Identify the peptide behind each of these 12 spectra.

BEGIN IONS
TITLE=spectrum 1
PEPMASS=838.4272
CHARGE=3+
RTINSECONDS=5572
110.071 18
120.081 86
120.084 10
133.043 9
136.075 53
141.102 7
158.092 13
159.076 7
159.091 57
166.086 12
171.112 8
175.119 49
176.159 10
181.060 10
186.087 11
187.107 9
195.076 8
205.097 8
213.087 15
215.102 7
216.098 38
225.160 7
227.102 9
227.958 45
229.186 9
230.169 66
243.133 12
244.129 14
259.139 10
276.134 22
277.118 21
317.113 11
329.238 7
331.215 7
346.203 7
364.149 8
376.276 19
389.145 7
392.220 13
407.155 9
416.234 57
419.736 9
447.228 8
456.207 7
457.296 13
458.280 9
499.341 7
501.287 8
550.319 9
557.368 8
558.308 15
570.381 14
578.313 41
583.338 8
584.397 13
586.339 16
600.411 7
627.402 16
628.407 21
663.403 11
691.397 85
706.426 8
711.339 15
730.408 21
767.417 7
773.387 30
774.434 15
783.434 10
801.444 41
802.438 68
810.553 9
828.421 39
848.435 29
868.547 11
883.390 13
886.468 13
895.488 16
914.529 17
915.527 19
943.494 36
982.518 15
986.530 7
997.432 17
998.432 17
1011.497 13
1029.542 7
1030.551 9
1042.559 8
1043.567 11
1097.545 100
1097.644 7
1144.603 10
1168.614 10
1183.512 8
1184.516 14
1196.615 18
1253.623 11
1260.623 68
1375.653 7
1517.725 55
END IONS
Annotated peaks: 136.08 imm. Y | 158.09 y1-NH3 | 159.09 imm. W | 175.12 y1 | 230.17 tag ion | 329.24 b1 | 457.30 b2 | 711.34 y7 | 730.41 b4 | 783.43 b5-H2O | 801.44 b5 | 883.39 y9 | 914.53 b6 | 915.53 b6 13C | 997.43 y10 | 998.43 y10 13C | 1043.57 b7 | 1183.51 y11 | 1184.52 y11 13C
Assignment: [TMT6plex]-VQWSALETALWNGDASTGGYR picked at isotope +2
Est. probability: 90%
Theoretical neutral mass: 2510.2393 Da
Bond coverage: 11 of 20
Neutral mass: 2512.260 Da (M+2 peak)

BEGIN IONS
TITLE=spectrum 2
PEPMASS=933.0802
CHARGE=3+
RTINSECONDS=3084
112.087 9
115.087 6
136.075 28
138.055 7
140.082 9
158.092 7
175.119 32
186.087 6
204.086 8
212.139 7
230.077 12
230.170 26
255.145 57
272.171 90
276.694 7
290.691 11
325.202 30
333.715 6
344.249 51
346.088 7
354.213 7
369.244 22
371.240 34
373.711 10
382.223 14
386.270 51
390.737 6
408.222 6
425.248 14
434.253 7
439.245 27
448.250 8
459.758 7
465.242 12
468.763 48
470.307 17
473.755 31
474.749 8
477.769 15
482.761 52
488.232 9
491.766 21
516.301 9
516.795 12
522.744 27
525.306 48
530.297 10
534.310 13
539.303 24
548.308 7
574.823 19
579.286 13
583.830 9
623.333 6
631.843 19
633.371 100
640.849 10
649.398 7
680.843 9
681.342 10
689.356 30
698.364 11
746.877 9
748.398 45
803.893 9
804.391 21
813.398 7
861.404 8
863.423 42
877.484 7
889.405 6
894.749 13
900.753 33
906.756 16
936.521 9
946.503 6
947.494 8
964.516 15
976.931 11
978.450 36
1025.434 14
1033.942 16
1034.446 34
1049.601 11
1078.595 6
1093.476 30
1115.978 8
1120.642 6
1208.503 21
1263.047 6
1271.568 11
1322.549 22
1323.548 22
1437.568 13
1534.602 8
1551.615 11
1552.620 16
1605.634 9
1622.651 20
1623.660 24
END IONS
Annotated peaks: 112.09 imm. R-NH3 | 136.08 imm. Y | 158.09 y1-NH3 | 175.12 y1 | 186.09 internal-AN | 230.08 internal-ND | 230.17 tag ion | 255.15 y2-NH3 | 272.17 y2 | 290.69 b3²⁺ | 325.20 b4-H3PO4²⁺ | 346.09 internal-DDD | 354.21 y3-NH3 | 371.24 y3 | 382.22 b5-H3PO4²⁺ | 386.27 b1 | 439.25 b6-H3PO4²⁺ | 470.31 y4 | 482.76 b7-H3PO4²⁺ | 488.23 b6²⁺ | 522.74 b7-H2O²⁺ | 539.30 b8-H3PO4²⁺ | 574.82 b9-H3PO4²⁺ | 579.29 b8-H2O²⁺ | 631.84 b10-H3PO4²⁺ | 633.37 y5 | 649.40 b4-H3PO4 | 689.36 b11-H3PO4²⁺ | 748.40 y6 | 803.89 b13-H3PO4²⁺ | 863.42 y7 | 877.48 b6-H3PO4 | 964.52 b7-H3PO4 | 978.45 y8 | 1033.94 b17-H3PO4²⁺ | 1034.45 b17-H3PO4²⁺ 13C | 1093.48 y9 | 1208.50 y10 | 1322.55 y11 | 1323.55 y11 13C | 1437.57 y12 | 1534.60 y13-NH3 | 1551.62 y13 | 1552.62 y13 13C | 1605.63 y14-NH3 | 1622.65 y14 | 1623.66 y14 13C
Assignment: [TMT6plex]-RPPS[Phospho]NNSIANDNDDDDDYVVPR
Est. probability: 99%
Theoretical neutral mass: 2796.2191 Da
Precursor error: -0.1 ppm
Bond coverage: 17 of 21
Protein: BRWD3 (BRWD3, Q9VC96)
Neutral mass: 2796.219 Da

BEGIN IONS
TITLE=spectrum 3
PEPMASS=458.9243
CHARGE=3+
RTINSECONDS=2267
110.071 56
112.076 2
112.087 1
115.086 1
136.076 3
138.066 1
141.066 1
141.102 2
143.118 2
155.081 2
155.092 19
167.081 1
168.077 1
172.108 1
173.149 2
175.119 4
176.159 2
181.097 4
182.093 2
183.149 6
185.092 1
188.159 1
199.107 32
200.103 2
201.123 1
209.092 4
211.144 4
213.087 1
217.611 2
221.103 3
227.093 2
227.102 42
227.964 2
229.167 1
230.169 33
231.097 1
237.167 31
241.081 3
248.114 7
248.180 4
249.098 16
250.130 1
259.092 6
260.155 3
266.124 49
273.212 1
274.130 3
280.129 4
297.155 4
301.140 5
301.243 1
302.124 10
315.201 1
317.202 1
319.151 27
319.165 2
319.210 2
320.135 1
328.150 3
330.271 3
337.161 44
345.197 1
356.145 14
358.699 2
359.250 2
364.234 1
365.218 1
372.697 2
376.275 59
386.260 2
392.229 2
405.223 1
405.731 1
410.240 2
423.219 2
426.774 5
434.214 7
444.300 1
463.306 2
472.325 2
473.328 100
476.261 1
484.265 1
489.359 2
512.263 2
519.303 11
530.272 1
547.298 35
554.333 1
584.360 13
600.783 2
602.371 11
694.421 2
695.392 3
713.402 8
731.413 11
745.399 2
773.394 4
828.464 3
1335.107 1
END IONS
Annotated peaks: 110.07 imm. H | 172.11 internal-QA-CO | 183.15 internal-PI-CO | 199.11 internal-PE-CO | 200.10 internal-QA | 209.09 internal-PE-H2O | 211.14 internal-PI | 217.61 b4²⁺ | 227.10 internal-PE | 230.17 tag ion | 231.10 internal-EE-CO | 237.17 y2²⁺ | 241.08 internal-EE-H2O | 248.11 b2-H2O | 249.10 b2-NH3 | 259.09 internal-EE | 266.12 b2 | 297.16 internal-QAP | 319.15 b3-H2O | 320.14 b3-NH3 | 337.16 b3 | 356.15 internal-PEE | 359.25 y1-NH3 | 376.28 y1 | 405.73 y5-H2O²⁺ | 410.24 internal-QAPI | 434.21 b4 | 473.33 y2 | 519.30 a5 | 530.27 b5-NH3 | 547.30 b5 | 584.36 y3-H2O | 602.37 y3 | 713.40 y4-H2O | 731.41 y4 | 745.40 a7 | 773.39 b7 | 828.46 y5
Assignment: HQAPIPEEPK[TMT6plex]
Est. probability: 99%
Theoretical neutral mass: 1373.7506 Da
Precursor error: +0.3 ppm
Bond coverage: 8 of 9
Neutral mass: 1373.751 Da

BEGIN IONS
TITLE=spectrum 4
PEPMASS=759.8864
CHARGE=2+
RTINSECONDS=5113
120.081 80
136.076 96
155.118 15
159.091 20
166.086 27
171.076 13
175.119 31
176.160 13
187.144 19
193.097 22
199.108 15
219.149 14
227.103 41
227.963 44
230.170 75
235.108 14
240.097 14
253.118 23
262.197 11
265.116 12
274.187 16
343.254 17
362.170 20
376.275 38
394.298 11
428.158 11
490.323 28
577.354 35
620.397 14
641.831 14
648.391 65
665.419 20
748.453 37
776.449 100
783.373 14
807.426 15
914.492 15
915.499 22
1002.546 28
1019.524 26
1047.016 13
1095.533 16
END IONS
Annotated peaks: 120.08 imm. F | 136.08 imm. Y | 166.09 y1 | 199.11 internal-PE-CO | 227.10 internal-PE | 230.17 tag ion | 235.11 y2-H2O | 253.12 y2 | 265.12 internal-YT | 343.25 b1 | 490.32 b2 | 577.35 b3 | 620.40 a4 | 648.39 b4 | 748.45 a5 | 776.45 b5 | 1002.55 b7
Assignment: [TMT6plex]-IFSAQPEYTSF
Est. probability: 99%
Theoretical neutral mass: 1517.7605 Da
Precursor error: -1.5 ppm
Bond coverage: 8 of 10
Protein: Protein purity of essence (poe, Q9VLT5)
Neutral mass: 1517.758 Da

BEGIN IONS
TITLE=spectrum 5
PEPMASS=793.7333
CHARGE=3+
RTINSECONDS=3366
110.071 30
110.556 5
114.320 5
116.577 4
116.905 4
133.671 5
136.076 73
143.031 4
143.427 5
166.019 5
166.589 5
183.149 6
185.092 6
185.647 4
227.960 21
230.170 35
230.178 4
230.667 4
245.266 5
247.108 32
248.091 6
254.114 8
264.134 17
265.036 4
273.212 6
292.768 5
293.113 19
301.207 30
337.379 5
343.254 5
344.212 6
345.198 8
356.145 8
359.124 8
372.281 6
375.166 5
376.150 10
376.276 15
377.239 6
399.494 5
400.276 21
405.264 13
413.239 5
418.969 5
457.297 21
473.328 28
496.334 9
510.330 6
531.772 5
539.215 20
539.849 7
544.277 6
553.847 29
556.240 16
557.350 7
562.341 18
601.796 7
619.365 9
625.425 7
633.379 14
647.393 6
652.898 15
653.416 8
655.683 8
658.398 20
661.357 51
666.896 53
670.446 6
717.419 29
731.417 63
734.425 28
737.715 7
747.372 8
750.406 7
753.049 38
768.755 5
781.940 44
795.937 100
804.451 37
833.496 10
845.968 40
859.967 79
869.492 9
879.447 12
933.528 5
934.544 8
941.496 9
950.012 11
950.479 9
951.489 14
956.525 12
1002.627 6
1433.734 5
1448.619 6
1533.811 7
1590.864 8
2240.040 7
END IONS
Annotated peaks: 110.07 imm. H | 230.17 tag ion | 376.28 y1 | 377.24 b1 | 473.33 y2 | 544.28 b7²⁺ | 619.37 b3 | 647.39 y4 | 734.43 y5 | 750.41 b4 | 879.45 b5 | 950.48 b6 | 951.49 b6 13C
Assignment: [TMT6plex]-FIEMEAHNNNGGTSSSPK[TMT6plex] picked at isotope +1
Est. probability: 85%
Theoretical neutral mass: 2377.1738 Da
Bond coverage: 10 of 17
Protein: Karst, isoform E (kst, A8JNJ6)
Neutral mass: 2378.178 Da (M+1 peak)

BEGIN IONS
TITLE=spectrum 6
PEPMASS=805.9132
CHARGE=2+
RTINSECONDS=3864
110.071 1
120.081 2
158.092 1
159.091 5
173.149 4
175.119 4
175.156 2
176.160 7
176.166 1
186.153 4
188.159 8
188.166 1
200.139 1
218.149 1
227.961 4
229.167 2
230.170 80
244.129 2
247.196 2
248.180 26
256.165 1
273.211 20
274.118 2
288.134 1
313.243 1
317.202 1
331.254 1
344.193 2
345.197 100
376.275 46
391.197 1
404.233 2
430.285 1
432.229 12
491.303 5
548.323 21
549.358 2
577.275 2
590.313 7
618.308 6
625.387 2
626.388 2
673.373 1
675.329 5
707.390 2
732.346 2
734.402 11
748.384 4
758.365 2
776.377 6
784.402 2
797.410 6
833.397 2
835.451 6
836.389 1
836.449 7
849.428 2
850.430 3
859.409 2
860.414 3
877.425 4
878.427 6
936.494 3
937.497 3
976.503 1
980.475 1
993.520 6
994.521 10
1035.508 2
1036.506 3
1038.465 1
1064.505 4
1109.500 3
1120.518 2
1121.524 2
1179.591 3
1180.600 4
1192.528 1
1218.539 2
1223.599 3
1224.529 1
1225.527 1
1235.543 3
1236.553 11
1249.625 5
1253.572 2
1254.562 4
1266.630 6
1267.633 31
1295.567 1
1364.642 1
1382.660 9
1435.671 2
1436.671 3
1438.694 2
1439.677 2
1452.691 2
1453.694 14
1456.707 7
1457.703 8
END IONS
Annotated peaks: 159.09 imm. W | 230.17 tag ion | 274.12 internal-SW | 288.13 internal-TW | 317.20 a1 | 345.20 b1 | 376.28 y1 | 404.23 a2 | 432.23 b2 | 491.30 y2 | 548.32 y3 | 618.31 b3 | 675.33 b4 | 734.40 y4 | 748.38 a5 | 758.37 b5-H2O | 776.38 b5 | 835.45 y5 | 836.45 y5 13C | 849.43 a6 | 859.41 b6-H2O | 877.43 b6 | 936.49 y6 | 937.50 y6 13C | 993.52 y7 | 1120.52 b8 | 1121.52 b8 13C | 1179.59 y8 | 1235.54 b9 | 1266.63 y9
Assignment: [TMT6plex]-N[Deamidated]SWGTTWGDK[TMT6plex]
Est. probability: 99%
Theoretical neutral mass: 1609.8142 Da
Precursor error: -1.5 ppm
Bond coverage: 9 of 9
Neutral mass: 1609.812 Da

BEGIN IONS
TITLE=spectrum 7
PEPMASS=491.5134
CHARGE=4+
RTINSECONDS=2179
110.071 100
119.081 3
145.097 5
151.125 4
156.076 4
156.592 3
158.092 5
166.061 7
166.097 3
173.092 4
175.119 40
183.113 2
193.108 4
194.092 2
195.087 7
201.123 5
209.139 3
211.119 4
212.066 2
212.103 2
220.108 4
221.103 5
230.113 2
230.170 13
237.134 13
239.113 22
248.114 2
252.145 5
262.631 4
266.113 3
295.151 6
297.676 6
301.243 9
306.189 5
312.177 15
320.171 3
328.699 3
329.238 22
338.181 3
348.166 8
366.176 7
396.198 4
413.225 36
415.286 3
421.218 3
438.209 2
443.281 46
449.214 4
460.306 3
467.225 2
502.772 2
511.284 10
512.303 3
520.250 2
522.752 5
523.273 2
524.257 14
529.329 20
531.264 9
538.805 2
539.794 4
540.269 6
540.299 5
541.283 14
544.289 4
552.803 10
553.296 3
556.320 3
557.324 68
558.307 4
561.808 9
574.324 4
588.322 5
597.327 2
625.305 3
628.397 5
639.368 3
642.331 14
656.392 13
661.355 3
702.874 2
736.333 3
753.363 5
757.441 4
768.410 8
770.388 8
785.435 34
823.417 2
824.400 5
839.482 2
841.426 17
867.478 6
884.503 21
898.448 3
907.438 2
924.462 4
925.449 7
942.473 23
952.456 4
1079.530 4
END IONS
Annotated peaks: 110.07 imm. H | 145.10 internal-TA-CO | 156.59 y2²⁺ | 158.09 y1-NH3 | 173.09 internal-TA | 175.12 y1 | 209.14 internal-VH-CO | 211.12 internal-HT-CO | 212.10 internal-QT-H2O | 221.10 internal-HT-H2O | 230.11 internal-QT | 230.17 tag ion | 237.13 internal-VH | 239.11 internal-HT | 262.63 y4-NH3²⁺ | 295.15 y2-NH3 | 301.24 a1 | 312.18 y2 | 320.17 internal-VHT-H2O | 329.24 b1 | 338.18 internal-VHT | 348.17 internal-EVH-H2O | 366.18 internal-EVH | 396.20 y3-NH3 | 413.23 y3 | 415.29 a2 | 421.22 y7²⁺ | 438.21 internal-HTAQ | 443.28 b2 | 467.23 internal-EVHT | 502.77 b7-NH3²⁺ | 511.28 b7²⁺ | 523.27 y4-H2O | 524.26 y4-NH3 | 529.33 a3 | 531.26 y9-H2O²⁺ | 540.27 y9²⁺ | 540.30 b3-NH3 | 541.28 y4 | 552.80 b8-H2O²⁺ | 553.30 b8-NH3²⁺ | 557.32 b3 | 561.81 b8²⁺ | 588.32 b9-H2O²⁺ | 597.33 b9²⁺ | 625.31 y5-NH3 | 628.40 a4 | 639.37 b4-NH3 | 642.33 y5 | 656.39 b4 | 661.36 b10²⁺ | 702.87 b11-H2O²⁺ | 753.36 y6-NH3 | 757.44 a5 | 768.41 b5-NH3 | 770.39 y6 | 785.44 b5 | 823.42 y7-H2O | 824.40 y7-NH3 | 841.43 y7 | 867.48 b6-NH3 | 884.50 b6 | 924.46 y8-H2O | 925.45 y8-NH3 | 942.47 y8 | 1079.53 y9
Assignment: [TMT6plex]-VNNVEVHTAQTQTHR
Est. probability: 99%
Theoretical neutral mass: 1962.0234 Da
Precursor error: +0.5 ppm
Bond coverage: 14 of 14
Neutral mass: 1962.024 Da

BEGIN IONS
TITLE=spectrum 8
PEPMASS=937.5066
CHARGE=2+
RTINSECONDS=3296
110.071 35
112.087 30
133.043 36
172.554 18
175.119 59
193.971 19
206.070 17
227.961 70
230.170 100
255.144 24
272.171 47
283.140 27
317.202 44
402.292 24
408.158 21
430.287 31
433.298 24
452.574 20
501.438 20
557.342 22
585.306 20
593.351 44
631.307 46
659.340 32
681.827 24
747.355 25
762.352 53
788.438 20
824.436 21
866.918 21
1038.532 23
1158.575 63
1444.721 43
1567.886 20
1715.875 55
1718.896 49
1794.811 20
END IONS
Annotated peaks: 110.07 imm. H | 112.09 imm. R-NH3 | 175.12 y1 | 230.17 tag ion | 255.14 y2-NH3 | 272.17 y2 | 317.20 b1 | 402.29 a2 | 430.29 b2 | 557.34 y5 | 585.31 b8-H2O²⁺ | 593.35 b3 | 1038.53 y9
Assignment: [TMT6plex]-SIYLESQHETALPR picked at isotope +1
Est. probability: 99%
Theoretical neutral mass: 1871.9944 Da
Bond coverage: 7 of 13
Protein: Titin (sls, Q9I7U4)
Neutral mass: 1872.999 Da (M+1 peak)

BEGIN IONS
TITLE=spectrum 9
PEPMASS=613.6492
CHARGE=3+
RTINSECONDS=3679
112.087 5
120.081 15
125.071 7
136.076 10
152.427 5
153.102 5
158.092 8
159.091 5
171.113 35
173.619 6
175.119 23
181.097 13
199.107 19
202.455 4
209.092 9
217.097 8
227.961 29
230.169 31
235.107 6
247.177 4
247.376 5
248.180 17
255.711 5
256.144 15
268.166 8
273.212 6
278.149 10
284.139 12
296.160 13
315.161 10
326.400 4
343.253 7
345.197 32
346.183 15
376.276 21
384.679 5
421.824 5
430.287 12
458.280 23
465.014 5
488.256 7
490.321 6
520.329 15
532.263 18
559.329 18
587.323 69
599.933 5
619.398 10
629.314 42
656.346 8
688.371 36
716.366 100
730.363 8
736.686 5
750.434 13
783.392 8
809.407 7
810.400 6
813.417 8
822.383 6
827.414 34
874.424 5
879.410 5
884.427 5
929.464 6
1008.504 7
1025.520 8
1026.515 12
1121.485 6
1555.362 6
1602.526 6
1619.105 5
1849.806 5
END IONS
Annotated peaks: 112.09 imm. R-NH3 | 158.09 y1-NH3 | 159.09 imm. W | 171.11 internal-PT-CO | 175.12 y1 | 181.10 internal-PT-H2O | 199.11 internal-PT | 230.17 tag ion | 256.14 internal-PW-CO | 278.15 internal-PPT-H2O | 284.14 internal-PW | 296.16 internal-PPT | 315.16 y5²⁺ | 345.20 b1 | 346.18 y3 | 430.29 a2 | 458.28 b2 | 532.26 y4 | 559.33 a3 | 587.32 b3 | 629.31 y5 | 688.37 a4 | 716.37 b4 | 730.36 y6 | 809.41 y7-H2O | 813.42 b5 | 827.41 y7 | 1025.52 y9 | 1026.52 y9 13C
Assignment: [TMT6plex]-DIEEPPTPTPWGNR picked at isotope +1
Est. probability: 99%
Theoretical neutral mass: 1836.9209 Da
Bond coverage: 11 of 13
Protein: Actin-related protein 2/3 complex subunit (Arpc1, O97182)
Neutral mass: 1837.926 Da (M+1 peak)

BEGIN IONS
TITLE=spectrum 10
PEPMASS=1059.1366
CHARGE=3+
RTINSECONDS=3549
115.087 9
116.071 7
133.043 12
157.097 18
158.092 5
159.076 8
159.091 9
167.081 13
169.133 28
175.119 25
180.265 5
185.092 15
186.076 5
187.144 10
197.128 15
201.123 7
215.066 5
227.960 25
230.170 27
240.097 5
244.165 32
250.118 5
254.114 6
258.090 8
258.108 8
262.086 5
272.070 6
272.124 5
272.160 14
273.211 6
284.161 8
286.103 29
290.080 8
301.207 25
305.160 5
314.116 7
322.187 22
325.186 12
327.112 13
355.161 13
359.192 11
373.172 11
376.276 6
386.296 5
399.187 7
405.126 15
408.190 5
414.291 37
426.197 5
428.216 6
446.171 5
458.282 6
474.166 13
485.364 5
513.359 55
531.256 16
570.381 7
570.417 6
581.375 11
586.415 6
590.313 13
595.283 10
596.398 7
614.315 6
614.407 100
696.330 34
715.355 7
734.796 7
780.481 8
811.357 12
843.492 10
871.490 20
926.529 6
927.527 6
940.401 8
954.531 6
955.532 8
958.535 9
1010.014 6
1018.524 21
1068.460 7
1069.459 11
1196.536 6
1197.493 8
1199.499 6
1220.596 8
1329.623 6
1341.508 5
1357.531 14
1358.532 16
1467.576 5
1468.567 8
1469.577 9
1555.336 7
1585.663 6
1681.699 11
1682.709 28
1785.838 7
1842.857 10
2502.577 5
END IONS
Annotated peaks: 133.04 imm. C(cam) | 158.09 y1-NH3 | 175.12 y1 | 230.17 tag ion | 273.21 a1 | 301.21 b1 | 305.16 y2-NH3 | 322.19 y2 | 325.19 internal-PVQ | 386.30 a2 | 405.13 internal-PC[Carbamidomethyl]M[Oxidation] | 414.29 b2 | 474.17 internal-PSC[Carbamidomethyl]E | 485.36 a3 | 513.36 b3 | 586.42 a4 | 595.28 y5 | 596.40 b4-H2O | 614.41 b4 | 696.33 y6 | 811.36 y7 | 843.49 a6 | 871.49 b6 | 940.40 y8 | 954.53 b7-CH4SO | 955.53 b7-CH4SO 13C | 1018.52 b7 | 1068.46 y9 | 1069.46 y9 13C | 1197.49 y10 | 1357.53 y11 | 1358.53 y11 13C | 1467.58 y12-H2O | 1468.57 y12-NH3 | 1469.58 y12-NH3 13C | 1681.70 y14 | 1682.71 y14 13C
Assignment: [TMT6plex]-ALVTPC[Carbamidomethyl]M[Oxidation]PSC[Carbamidomethyl]EPVQC[Carbamidomethyl]EQEDTSGEFR picked at isotope +3
Est. probability: 98%
Theoretical neutral mass: 3171.3820 Da
Bond coverage: 16 of 24
Protein: GH22837p (neo, Q9VAG2)
Neutral mass: 3174.388 Da (M+3 peak)

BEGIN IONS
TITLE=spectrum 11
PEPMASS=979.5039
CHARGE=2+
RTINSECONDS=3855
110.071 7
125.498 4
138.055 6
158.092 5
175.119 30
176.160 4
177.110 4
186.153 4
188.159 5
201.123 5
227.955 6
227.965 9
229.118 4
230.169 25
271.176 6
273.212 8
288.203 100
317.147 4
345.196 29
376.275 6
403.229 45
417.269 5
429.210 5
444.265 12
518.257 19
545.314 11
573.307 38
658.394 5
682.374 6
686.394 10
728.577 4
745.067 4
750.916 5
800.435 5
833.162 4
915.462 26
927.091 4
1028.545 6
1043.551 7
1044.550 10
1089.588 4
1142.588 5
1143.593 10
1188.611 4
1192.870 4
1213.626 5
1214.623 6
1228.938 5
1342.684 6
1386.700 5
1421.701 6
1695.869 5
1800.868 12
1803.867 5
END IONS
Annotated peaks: 158.09 y1-NH3 | 175.12 y1 | 201.12 internal-VE-CO | 229.12 internal-VE | 230.17 tag ion | 271.18 y2-NH3 | 288.20 y2 | 345.20 b1 | 403.23 y3 | 444.27 b2 | 518.26 y4 | 545.31 a3 | 573.31 b3 | 658.39 a4 | 686.39 b4 | 800.44 b5 | 915.46 b6 | 1028.55 b7 | 1043.55 y9 | 1142.59 b8 | 1213.63 b9 | 1214.62 b9 13C
Assignment: [TMT6plex]-DVEINDLNAQVN[Deamidated]DLR
Est. probability: 99%
Theoretical neutral mass: 1956.9955 Da
Precursor error: -1.2 ppm
Bond coverage: 13 of 14
Neutral mass: 1956.993 Da

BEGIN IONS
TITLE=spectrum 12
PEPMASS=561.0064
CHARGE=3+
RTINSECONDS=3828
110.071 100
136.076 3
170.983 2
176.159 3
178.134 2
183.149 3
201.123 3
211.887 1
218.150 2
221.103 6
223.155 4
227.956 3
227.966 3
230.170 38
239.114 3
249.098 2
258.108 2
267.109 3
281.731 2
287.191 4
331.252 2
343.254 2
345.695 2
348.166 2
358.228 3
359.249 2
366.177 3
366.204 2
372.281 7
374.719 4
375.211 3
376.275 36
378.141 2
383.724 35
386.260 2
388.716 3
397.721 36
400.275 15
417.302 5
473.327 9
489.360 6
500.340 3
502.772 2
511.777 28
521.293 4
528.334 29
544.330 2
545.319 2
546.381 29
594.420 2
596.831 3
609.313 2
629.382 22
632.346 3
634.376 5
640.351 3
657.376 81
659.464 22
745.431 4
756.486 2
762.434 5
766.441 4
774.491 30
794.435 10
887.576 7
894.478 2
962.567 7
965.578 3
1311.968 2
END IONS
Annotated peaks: 110.07 imm. H | 230.17 tag ion | 239.11 internal-EH-CO | 249.10 internal-EH-H2O | 258.11 internal-QE | 267.11 internal-EH | 287.19 b1 | 359.25 y1-NH3 | 366.18 internal-HID | 372.28 a2 | 376.28 y1 | 388.72 b5-H2O²⁺ | 397.72 b5²⁺ | 400.28 b2 | 489.36 y2 | 500.34 a3 | 502.77 b7-H2O²⁺ | 511.78 b7²⁺ | 528.33 b3 | 546.38 y3 | 596.83 b9²⁺ | 629.38 a4 | 640.35 b4-NH3 | 657.38 b4 | 659.46 y4 | 756.49 y5-H2O | 766.44 a5 | 774.49 y5 | 794.44 b5 | 887.58 y6
Assignment: [TMT6plex]-GIQEHIDLGIK[TMT6plex]
Est. probability: 99%
Theoretical neutral mass: 1679.9976 Da
Precursor error: -0.1 ppm
Bond coverage: 10 of 10
Protein: Large ribosomal subunit protein uL5 (RpL11, P46222)
Neutral mass: 1679.997 Da

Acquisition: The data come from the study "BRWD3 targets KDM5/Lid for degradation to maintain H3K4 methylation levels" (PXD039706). The sample analysed here came from Drosophila melanogaster. The sample: material: embryos; time: 18-24 h after egg laying; extract: anti-HA immunoprecipitation; mixed conditions: BRWD3-HA IP and Oregon-R control IP, 3 replicates each. The enzyme used for digestion was trypsin. Spectra were recorded on Orbitrap Fusion using HCD fragmentation.